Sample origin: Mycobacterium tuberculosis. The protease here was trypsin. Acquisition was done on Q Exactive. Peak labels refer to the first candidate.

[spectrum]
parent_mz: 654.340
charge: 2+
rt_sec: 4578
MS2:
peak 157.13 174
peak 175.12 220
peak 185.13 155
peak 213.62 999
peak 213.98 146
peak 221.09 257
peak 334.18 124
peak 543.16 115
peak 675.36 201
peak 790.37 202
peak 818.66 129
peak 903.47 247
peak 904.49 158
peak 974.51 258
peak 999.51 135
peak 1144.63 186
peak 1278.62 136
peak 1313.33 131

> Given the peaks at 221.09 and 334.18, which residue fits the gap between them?
The spacing of 113.09 matches leucine or isoleucine (L/I), whose residue mass is 113.08.

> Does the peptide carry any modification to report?
None.

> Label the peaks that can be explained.
175.12	y(1) +R
675.36	y(5)
790.37	y(6) +D
903.47	y(7) +L
974.51	y(8) +A
1144.63	y(10) +GL
221.09	b(2) +YG
334.18	b(3) +L

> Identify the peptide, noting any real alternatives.
YGLALDNWSIR
Chance of being right: 99%

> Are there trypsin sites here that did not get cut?
Zero.

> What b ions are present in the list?
b2 and b3.

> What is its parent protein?
Probable enoyl-CoA hydratase EchA6 (echA6, P9WNP1), residues 126 to 136.